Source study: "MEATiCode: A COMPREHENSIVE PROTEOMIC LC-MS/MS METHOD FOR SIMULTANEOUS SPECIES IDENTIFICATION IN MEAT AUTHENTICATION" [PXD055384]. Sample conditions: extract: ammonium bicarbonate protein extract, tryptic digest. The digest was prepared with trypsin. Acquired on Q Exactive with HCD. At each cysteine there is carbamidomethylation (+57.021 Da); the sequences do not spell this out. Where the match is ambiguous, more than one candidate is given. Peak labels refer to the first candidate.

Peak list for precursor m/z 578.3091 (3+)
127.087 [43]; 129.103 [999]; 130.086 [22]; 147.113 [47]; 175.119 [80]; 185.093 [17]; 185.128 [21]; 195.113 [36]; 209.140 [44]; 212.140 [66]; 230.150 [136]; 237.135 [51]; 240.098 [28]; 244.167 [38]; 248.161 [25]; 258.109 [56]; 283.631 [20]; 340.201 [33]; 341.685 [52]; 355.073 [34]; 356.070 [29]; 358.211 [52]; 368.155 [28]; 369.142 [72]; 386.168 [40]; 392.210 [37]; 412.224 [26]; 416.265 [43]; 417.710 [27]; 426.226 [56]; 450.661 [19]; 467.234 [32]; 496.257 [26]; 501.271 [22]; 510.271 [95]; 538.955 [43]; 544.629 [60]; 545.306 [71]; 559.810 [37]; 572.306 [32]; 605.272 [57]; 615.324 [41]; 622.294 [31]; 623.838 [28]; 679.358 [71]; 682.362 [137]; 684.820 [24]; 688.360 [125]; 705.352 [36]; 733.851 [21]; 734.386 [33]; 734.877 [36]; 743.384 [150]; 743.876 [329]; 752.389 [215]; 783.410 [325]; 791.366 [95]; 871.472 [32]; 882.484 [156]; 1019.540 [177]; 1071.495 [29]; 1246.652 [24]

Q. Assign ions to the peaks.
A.
- 175.119: y1
- 416.265: y3
- 545.306: y4
- 682.362: y5
- 341.685: y5²⁺
- 783.410: y6
- 392.210: y6²⁺
- 882.484: y7
- 1019.540: y8
- 510.271: y8²⁺
- 559.810: y9²⁺
- 1246.652: y10
- 623.838: y10²⁺
- 688.360: y11²⁺
- 752.389: y12²⁺
- 544.629: y13³⁺
- 230.150: b2
- 358.211: b3
- 426.226: b7²⁺
- 501.271: y8-H2O²⁺
- 615.324: y10-NH3²⁺
- 679.358: y11-H2O²⁺
- 743.384: y12-H2O²⁺
- 743.876: y12-NH3²⁺
- 212.140: b2-H2O
- 340.201: b3-H2O
- 417.710: b7-NH3²⁺
- 572.306: prec-H2O³⁺
- 209.140: int VH-CO
- 237.135: int VH
- 240.098: int QE-H2O
- 258.109: int QE
- 368.155: int THE
- 386.168: int QEQ

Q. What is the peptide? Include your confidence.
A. TKQEQVHVTHEQIR
Reliability: near certain